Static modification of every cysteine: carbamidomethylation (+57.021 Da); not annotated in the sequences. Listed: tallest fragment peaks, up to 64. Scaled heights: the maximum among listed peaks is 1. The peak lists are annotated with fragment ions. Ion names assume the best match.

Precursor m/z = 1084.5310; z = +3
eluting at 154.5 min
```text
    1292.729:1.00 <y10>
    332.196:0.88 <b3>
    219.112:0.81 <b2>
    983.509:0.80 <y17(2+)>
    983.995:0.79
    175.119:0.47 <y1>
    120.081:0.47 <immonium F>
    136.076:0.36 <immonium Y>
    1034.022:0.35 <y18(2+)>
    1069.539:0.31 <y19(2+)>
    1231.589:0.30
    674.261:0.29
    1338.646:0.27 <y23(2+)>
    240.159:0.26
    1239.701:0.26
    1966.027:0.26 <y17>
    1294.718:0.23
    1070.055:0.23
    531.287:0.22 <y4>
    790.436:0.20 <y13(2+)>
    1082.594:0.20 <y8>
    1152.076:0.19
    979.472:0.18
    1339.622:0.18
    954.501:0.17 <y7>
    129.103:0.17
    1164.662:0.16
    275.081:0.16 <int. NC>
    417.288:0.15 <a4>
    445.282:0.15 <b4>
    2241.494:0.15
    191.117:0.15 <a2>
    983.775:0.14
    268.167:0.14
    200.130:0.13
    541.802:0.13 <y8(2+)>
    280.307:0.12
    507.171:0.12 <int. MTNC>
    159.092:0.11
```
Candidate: FALLMTNCYATPSSN[+0.9840]ATDPLKYFIIQDR
ID confidence: 0.85
Alternative assignments: none
Formula: C146H223N35O45S2
Calculated mass: 3250.5679 Da
Mass error: +1.0 ppm
Intensity explained: 65%
Bond coverage: 13 of 27
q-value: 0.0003
Source protein: Uromodulin (UMOD, P07911)
Taxon: Homo sapiens
Neutral mass: 3250.571 Da
Residues whose order the peaks leave open: F1-A2, T6-Y9, P12-N15, A16-D18, P19-L20, Y22-I24, I25-D27

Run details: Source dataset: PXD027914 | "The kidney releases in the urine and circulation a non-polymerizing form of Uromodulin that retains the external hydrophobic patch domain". organism=Homo sapiens. Sample details: material: urine; method: Orbitrap Exploris 480, FAIMS 3 compensation voltages, 180 min gradient. For digestion, trypsin was used. Note that fragmentation was by HCD.